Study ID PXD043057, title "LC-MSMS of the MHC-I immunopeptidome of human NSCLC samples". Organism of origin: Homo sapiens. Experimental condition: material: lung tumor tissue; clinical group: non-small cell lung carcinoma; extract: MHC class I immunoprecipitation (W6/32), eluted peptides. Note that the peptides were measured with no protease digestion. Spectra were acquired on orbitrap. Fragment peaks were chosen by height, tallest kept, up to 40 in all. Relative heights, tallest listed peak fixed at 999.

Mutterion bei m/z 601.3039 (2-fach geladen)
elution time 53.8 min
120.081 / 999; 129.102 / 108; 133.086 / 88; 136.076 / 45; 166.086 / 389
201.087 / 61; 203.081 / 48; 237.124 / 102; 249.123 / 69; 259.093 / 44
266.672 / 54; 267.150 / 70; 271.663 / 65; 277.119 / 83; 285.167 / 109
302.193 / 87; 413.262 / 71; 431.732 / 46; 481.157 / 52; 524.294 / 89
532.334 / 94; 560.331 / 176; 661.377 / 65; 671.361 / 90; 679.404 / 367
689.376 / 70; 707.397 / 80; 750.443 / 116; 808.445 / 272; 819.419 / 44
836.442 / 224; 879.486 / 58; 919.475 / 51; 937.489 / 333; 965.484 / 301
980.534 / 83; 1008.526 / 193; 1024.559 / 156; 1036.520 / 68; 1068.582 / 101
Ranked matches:
- RQKFFEEAF: 99%
Monoisotopic mass: 1200.5928 Da; Error: +0.4 ppm; Explained intensity: 74%; Bond coverage: 7 of 8; From protein: Dysbindin (DTNBP1, Q96EV8); Organism: Homo sapiens; Observed mass: 1200.593 Da; Residues the ladder does not order: R1-Q2
What each peak is:
166.086	y1
237.124	y2
285.167	b2
413.262	b3
560.331	b4
707.397	b5
836.442	b6
965.484	b7
1036.520	b8
271.663	b4-H2O 2+
819.419	b6-NH3
532.334	a4
679.404	a5
808.445	a6
937.489	a7
1008.526	a8
201.087	internal EA
249.123	internal FE-CO
259.093	internal EE
277.119	internal FE
120.081	imm(F)